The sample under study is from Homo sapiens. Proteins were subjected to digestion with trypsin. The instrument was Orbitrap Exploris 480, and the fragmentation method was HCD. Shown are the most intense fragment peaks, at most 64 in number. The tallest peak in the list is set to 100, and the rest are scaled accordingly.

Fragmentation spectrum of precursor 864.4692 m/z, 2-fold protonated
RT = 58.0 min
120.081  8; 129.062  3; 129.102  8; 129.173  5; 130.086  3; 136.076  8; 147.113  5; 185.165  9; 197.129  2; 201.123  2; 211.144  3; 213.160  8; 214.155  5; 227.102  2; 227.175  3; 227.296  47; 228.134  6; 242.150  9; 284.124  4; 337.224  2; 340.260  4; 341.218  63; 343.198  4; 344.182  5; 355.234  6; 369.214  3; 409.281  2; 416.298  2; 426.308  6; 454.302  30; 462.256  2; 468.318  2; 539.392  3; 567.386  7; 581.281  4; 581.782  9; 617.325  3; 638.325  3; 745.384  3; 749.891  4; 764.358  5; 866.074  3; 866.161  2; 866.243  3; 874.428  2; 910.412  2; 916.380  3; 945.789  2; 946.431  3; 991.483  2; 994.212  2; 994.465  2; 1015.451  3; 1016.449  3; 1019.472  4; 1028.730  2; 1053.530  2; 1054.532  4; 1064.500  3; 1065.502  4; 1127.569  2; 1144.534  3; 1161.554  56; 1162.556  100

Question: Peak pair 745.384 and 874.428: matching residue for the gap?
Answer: The interval measures 129.044 and matches glutamate (E), residue mass 129.043.

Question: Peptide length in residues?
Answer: The peptide is 14 residues long.

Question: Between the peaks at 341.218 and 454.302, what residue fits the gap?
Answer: It works out to 113.084, which fits leucine or isoleucine (L/I) (residue mass 113.084).

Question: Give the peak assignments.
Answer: 147.113 -> y1, 617.325 -> y5, 745.384 -> y6, 874.428 -> y7, 1064.500 -> y8, 1161.554 -> y9, 581.281 -> y9 2+, 213.160 -> b2, 341.218 -> b3, 454.302 -> b4, 567.386 -> b5, 129.102 -> y1-H2O, 130.086 -> y1-NH3, 1144.534 -> y9-NH3, 185.165 -> a2, 426.308 -> a4, 539.392 -> a5, 355.234 -> QIL internal

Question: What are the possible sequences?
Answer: IVQILPW(kyn)EQNEQVK
Chance of being right: 90%

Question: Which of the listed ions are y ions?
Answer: y1, y5, y6, y7, y8 and y9.